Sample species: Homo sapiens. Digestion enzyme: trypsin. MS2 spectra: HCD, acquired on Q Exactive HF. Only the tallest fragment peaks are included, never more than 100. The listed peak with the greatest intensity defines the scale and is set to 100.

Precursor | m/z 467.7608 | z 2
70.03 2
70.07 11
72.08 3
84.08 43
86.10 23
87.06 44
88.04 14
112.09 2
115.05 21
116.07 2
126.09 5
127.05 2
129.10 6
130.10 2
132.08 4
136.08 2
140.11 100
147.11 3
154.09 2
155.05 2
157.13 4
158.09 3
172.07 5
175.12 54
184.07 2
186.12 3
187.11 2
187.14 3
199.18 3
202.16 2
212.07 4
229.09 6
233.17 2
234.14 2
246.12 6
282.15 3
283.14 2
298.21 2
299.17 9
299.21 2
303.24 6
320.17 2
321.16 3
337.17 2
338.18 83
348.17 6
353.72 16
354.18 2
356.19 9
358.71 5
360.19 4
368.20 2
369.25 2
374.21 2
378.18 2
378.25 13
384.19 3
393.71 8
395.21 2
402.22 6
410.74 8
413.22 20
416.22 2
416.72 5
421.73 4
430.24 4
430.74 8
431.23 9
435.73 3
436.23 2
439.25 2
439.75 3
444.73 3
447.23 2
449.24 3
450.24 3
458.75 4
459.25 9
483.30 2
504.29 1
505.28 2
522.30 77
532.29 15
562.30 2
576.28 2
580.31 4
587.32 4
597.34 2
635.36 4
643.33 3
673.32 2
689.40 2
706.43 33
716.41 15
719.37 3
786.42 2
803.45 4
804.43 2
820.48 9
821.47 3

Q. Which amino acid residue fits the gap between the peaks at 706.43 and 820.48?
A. Taking the difference yields 114.05, in agreement with asparagine (N), residue mass 114.04.

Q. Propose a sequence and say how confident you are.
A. GGNK(prop)K(prop)YR - 90%

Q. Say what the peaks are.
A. a2 at 87.06, imm(R-NH3) at 112.09, b2 at 115.05, imm(Y) at 136.08, y1-NH3 at 158.09, internal GN at 172.07, y1 at 175.12, b3-NH3 at 212.07, b3 at 229.09, b5^2+ at 299.17, y2-H2O at 320.17, y2-NH3 at 321.16, y2 at 338.18, y4^2+ at 353.72, internal GNK(prop) at 356.19, internal K(prop)K(prop) at 369.25, b4-H2O at 395.21, y5-NH3^2+ at 402.22, y5^2+ at 410.74, b4 at 413.22, y6-NH3^2+ at 430.74, y6^2+ at 439.25, precursor-H2O^2+ at 458.75, precursor-NH3^2+ at 459.25, internal NK(prop)K(prop) at 483.30, y3-H2O at 504.29, y3-NH3 at 505.28, y3 at 522.30, b5-NH3 at 580.31, b5 at 597.34, y4-NH3 at 689.40, y4 at 706.43, y5-NH3 at 803.45, y5 at 820.48

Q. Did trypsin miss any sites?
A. Missed sites: 0.

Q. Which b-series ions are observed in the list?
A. b2, b3, b4 and b5.